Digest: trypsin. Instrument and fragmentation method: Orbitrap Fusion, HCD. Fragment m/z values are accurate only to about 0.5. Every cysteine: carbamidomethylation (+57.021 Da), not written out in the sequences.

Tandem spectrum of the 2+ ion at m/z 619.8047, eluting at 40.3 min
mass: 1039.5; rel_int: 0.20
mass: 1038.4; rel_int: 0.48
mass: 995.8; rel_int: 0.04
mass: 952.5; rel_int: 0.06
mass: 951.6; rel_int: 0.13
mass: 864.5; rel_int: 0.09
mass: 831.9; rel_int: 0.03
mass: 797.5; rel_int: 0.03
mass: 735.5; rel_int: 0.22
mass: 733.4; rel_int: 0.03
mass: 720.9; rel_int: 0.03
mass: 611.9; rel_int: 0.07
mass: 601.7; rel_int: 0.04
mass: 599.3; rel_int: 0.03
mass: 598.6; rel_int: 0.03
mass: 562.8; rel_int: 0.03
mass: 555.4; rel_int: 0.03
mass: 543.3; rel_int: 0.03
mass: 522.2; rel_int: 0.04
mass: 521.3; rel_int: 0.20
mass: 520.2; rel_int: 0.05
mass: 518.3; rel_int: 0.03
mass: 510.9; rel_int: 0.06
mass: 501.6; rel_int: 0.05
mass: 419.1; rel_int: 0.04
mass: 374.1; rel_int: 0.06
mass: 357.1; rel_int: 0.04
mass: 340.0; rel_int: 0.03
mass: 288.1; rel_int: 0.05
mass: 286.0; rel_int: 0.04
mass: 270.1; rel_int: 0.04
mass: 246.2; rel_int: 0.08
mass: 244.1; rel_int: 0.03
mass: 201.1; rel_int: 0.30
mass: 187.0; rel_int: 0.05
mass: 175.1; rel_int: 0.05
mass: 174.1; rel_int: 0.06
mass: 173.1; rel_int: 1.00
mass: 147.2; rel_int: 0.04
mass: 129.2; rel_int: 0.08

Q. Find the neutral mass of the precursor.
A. Evaluating 2 × (m/z − 1.00728) gives 1237.595 Da.

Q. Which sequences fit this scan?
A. TVSSEDVFQAR
Probability: 0.99
Could also be: none

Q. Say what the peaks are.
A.
a2: 173.1
y1: 175.1
b2: 201.1
y2: 246.2
b3-H2O: 270.1
b3: 288.1
y3: 374.1
y4: 521.3
y4 isotope: 522.2
y6: 735.5
y7: 864.5
y8: 951.6
y8 isotope: 952.5
y9: 1038.4
y9 isotope: 1039.5

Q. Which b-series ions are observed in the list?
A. b2 and b3.

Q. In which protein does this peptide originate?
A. Porin (BK022_09275, A0A1S1PA74), residues 539 to 549 (not unique: other genes encoding it, 1).